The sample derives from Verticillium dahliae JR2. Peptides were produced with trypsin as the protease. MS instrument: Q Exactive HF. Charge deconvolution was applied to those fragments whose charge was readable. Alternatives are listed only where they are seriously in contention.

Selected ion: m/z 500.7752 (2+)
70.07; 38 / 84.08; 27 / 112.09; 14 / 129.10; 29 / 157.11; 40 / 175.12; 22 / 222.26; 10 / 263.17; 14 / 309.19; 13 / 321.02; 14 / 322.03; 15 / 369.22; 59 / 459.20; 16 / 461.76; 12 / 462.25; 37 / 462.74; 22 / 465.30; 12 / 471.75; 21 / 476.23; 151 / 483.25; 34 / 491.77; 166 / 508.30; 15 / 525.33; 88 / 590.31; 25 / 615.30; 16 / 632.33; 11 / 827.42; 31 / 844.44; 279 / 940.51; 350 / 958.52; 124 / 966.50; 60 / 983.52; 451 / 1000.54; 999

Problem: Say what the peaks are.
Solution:
175.12: y1 +R
369.22: y3 +PP
525.33: y4 +R
263.17: y4^2
844.44: y7 +FGD
476.23: b4
632.33: b5 +R
157.11: y1-H2O
508.30: y4-NH3
827.42: y7-NH3
459.20: b4-NH3
615.30: b5-NH3
491.77: prec-H2O^2
1000.54: prec
70.07: P immonium
112.09: R-NH3 immonium

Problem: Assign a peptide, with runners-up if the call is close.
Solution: RFGDRPPR, very high, 99%

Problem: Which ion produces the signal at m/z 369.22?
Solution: The identity of the m/z 369.22 peak is y3: the last 3 residues (PPR), charge 1+.

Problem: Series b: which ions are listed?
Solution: b4 and b5.

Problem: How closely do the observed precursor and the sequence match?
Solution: The deviation from the calculated m/z of 500.7754 is -0.4 ppm.